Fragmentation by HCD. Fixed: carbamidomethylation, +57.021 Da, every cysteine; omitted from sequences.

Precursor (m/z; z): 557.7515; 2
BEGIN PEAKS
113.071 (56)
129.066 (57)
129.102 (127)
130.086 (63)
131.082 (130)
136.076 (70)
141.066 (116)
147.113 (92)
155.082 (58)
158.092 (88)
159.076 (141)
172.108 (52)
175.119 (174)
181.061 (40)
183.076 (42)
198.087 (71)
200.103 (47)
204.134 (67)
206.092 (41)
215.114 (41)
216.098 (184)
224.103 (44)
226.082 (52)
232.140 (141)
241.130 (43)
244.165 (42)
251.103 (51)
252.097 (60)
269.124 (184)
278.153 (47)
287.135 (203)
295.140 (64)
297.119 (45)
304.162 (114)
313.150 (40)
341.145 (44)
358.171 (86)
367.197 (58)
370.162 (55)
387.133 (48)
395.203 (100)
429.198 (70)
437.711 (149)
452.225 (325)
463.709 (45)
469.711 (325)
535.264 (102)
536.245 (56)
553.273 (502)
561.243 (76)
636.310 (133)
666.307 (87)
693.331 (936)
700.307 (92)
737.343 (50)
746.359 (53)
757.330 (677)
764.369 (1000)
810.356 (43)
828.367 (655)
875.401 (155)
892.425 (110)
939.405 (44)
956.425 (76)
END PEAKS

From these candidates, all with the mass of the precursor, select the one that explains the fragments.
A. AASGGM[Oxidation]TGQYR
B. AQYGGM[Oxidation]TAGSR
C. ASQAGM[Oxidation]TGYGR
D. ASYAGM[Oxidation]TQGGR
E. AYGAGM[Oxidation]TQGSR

Choice C (ASQAGM[Oxidation]TGYGR). Count the b and y ions that match: 3 for A, 2 for B, 12 for C, 4 for D and 1 for E.

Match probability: 0.99
Fragment annotation: 175.119 (y1); 232.140 (y2); 395.203 (y3); 452.225 (y4); 553.273 (y5); 700.307 (y6); 757.330 (y7); 828.367 (y8); 956.425 (y9); 159.076 (b2); 287.135 (b3); 358.171 (b4); 158.092 (y1-NH3); 215.114 (y2-NH3); 535.264 (y5-H2O); 536.245 (y5-NH3); 636.310 (y6-CH4SO); 693.331 (y7-CH4SO); 370.162 (y7-H2O 2+); 764.369 (y8-CH4SO); 810.356 (y8-H2O); 892.425 (y9-CH4SO); 939.405 (y9-NH3); 469.711 (y9-H2O 2+); 141.066 (b2-H2O); 269.124 (b3-H2O); 341.145 (b4-NH3); 131.082 (a2); 129.066 (internal-AG); 172.108 (internal-QA-CO); 198.087 (internal-SQ-H2O); 200.103 (internal-QA); 216.098 (internal-SQ); 136.076 (Imm-Y)